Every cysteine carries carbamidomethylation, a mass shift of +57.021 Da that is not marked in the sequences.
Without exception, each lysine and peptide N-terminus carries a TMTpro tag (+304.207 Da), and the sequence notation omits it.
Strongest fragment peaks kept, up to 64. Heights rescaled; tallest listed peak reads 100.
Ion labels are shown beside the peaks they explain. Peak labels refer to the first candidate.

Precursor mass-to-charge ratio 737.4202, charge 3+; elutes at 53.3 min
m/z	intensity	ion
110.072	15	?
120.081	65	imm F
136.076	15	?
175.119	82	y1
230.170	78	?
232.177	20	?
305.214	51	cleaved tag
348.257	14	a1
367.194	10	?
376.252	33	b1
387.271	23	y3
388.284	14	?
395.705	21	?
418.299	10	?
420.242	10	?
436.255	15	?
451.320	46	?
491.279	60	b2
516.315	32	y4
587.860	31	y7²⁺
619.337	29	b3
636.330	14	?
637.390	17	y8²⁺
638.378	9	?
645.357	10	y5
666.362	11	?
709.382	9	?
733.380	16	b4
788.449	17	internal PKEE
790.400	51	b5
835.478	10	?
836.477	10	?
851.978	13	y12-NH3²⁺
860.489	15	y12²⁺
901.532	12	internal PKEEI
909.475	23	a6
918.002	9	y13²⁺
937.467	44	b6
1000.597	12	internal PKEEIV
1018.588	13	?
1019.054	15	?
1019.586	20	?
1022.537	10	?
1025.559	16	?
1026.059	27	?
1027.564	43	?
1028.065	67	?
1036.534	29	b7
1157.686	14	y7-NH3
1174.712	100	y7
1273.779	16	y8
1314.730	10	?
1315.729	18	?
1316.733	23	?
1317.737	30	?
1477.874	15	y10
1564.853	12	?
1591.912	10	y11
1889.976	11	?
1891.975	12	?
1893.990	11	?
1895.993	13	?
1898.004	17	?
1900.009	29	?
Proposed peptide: ADQNGFVPKEEIVR - secure, 99%
Precursor error: +1.6 ppm
Matched intensity: 54%
Neutral mass: 2209.239 Da
Order taken from the database: P8-K9, I12-V13

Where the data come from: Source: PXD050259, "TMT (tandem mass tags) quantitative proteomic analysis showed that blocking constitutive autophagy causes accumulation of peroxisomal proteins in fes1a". The sample comes from Arabidopsis thaliana. Sample conditions: material: seedlings; medium: MS solid medium. Protease: trypsin. Spectra were recorded on Q Exactive HF using HCD fragmentation.